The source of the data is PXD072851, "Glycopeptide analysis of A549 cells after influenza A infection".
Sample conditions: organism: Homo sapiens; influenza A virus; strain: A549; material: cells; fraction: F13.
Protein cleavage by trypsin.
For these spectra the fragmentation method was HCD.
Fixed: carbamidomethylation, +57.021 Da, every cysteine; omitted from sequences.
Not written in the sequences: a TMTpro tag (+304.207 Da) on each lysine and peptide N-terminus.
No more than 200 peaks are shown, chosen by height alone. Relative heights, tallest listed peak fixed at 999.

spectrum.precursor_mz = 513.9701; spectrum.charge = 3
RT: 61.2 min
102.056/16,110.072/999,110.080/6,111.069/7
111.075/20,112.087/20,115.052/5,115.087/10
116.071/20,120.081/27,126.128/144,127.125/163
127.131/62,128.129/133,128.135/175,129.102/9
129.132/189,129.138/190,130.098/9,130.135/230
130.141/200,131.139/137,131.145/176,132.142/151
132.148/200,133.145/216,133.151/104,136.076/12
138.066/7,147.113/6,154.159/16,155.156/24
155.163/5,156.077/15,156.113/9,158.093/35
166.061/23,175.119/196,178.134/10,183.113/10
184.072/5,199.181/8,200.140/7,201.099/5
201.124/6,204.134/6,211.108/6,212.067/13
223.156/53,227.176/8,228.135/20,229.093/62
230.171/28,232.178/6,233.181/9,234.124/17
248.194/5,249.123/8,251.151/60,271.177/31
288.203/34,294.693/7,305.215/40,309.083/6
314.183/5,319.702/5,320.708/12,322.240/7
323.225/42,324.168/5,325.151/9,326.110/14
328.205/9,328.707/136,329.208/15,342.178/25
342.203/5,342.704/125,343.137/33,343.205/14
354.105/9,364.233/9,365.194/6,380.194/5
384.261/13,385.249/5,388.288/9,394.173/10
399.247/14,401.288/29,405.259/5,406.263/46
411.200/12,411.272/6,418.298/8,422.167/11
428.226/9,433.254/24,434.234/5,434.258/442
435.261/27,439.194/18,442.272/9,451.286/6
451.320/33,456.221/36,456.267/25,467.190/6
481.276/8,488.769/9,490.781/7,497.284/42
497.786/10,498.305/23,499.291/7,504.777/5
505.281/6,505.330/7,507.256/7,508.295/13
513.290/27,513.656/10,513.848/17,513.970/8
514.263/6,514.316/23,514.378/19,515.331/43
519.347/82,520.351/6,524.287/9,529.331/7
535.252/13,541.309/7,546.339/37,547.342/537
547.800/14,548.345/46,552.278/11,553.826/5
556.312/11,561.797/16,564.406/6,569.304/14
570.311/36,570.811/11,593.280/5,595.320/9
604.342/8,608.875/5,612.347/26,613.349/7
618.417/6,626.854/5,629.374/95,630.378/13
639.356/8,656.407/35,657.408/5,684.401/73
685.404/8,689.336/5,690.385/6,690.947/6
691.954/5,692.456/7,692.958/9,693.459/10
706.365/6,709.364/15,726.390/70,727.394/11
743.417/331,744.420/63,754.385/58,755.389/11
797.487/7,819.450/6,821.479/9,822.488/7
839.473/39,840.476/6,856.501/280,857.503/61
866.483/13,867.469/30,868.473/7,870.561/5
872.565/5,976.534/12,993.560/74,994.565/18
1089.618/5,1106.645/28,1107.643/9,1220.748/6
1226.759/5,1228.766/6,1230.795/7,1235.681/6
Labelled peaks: 102.056: E immonium, 110.072: H immonium, 111.075: H immonium isotope, 112.087: R-NH3 immonium, 126.128: reporter ion, 127.125: reporter ion, 127.131: reporter ion, 128.129: reporter ion, 128.135: reporter ion, 129.132: reporter ion, 129.138: reporter ion, 130.135: reporter ion, 130.141: reporter ion, 131.139: reporter ion, 131.145: reporter ion, 132.142: reporter ion, 132.148: reporter ion, 133.145: reporter ion, 133.151: reporter ion, 158.093: y(1)-NH3, 175.119: y(1), 199.181: internal LL-CO, 200.140: internal LN-CO, 201.099: internal NN-CO, 223.156: internal LH-CO, 227.176: internal LL, 228.135: internal LN, 229.093: internal NN, 251.151: internal LH, 271.177: y(2)-NH3, 288.203: y(2), 305.215: whole tag, 342.178: internal LNN, 342.704: b(3)++, 343.137: internal NNN, 343.205: b(3)++ isotope, 364.233: internal LHL, 365.194: internal HLN, 384.261: y(3)-NH3, 399.247: b(4)++, 401.288: y(3), 406.263: a(1), 434.258: b(1), 435.261: b(1) isotope, 456.221: internal LNNN, 456.267: b(5)++, 488.769: y(8)-NH3++, 497.284: y(8)++, 497.786: y(8)++ isotope, 498.305: y(4)-NH3, 504.777: b(6)-NH3++, 505.281: b(6)-NH3++ isotope, 508.295: p-NH3+++, 513.970: p+++, 519.347: a(2), 520.351: a(2) isotope, 529.331: b(2)-H2O, 547.342: b(2), 548.345: b(2) isotope, 553.826: y(9)++, 561.797: b(7)-NH3++, 570.311: b(7)++, 570.811: b(7)++ isotope, 612.347: y(5)-NH3, 613.349: y(5)-NH3 isotope, 626.854: b(8)++, 629.374: y(5), 630.378: y(5) isotope, 656.407: a(3), 657.408: a(3) isotope, 684.401: b(3), 685.404: b(3) isotope, 726.390: y(6)-NH3, 727.394: y(6)-NH3 isotope, 743.417: y(6), 744.420: y(6) isotope, 797.487: b(4), 839.473: y(7)-NH3, 840.476: y(7)-NH3 isotope, 856.501: y(7), 857.503: y(7) isotope, 976.534: y(8)-NH3, 993.560: y(8), 994.565: y(8) isotope, 1089.618: y(9)-NH3, 1106.645: y(9), 1107.643: y(9) isotope, 1235.681: b(8)-NH3
Putative IDs:
1. ELHLNNNLLR, high, 99%
Chemical formula: C61[13C]7H115N19[15N]2O19 | Monoisotopic mass: 1538.8854 Da | Mass error: +2.0 ppm | Intensity explained: 84% | Cleavages seen: 8 of 9 | Source protein: CCR4-NOT transcription complex subunit 6 (CNOT6, Q9ULM6) | Residues: 101-110 | Organism: Homo sapiens | Residues whose order the peaks leave open: none